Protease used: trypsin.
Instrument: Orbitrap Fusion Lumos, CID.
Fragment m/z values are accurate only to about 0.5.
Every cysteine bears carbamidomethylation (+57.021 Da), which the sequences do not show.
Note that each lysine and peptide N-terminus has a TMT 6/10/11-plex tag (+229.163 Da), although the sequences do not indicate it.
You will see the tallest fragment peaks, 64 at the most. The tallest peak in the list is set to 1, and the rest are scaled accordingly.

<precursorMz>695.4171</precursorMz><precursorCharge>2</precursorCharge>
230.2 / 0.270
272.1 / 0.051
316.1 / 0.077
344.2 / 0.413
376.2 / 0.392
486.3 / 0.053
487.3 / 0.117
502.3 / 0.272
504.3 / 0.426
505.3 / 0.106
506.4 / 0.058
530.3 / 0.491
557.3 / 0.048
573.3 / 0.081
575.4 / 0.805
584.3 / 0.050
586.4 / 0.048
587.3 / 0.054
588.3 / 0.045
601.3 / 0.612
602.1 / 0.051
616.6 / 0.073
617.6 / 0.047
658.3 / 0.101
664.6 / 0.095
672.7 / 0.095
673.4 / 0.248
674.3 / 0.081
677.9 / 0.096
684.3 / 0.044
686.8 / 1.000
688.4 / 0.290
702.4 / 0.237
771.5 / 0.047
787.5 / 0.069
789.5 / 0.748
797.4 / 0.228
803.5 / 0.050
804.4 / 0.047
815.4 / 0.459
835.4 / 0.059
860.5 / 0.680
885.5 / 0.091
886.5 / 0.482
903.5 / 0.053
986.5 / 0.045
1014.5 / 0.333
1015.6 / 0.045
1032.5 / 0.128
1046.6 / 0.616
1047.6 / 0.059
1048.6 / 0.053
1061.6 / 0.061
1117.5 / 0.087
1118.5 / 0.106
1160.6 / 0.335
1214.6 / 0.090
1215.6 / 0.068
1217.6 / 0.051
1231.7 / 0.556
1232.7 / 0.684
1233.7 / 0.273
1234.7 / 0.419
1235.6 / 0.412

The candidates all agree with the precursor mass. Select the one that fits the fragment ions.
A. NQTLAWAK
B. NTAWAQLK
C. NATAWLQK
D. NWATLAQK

The answer is NWATLAQK, option D. Matched ions (b and y): 6 for A, 7 for B, 9 for C and 14 for D.

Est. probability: 99%
Fragment ions:
ion	m/z
a1	316.1
b1	344.2
y1	376.2
y2-H2O	486.3
y2-NH3	487.3
a2	502.3
y2	504.3
y2 13C	505.3
b2	530.3
y3-H2O	557.3
a3	573.3
y3	575.4
b3-NH3	584.3
b3	601.3
b3 13C	602.1
b4-H2O	684.3
precursor-H2O²⁺	686.8
y4	688.4
b4	702.4
y5-H2O	771.5
a5	787.5
y5	789.5
b5-H2O	797.4
b5	815.4
y6	860.5
b6	886.5
a7	986.5
b7	1014.5
b7 13C	1015.6
y7	1046.6
y7 13C	1047.6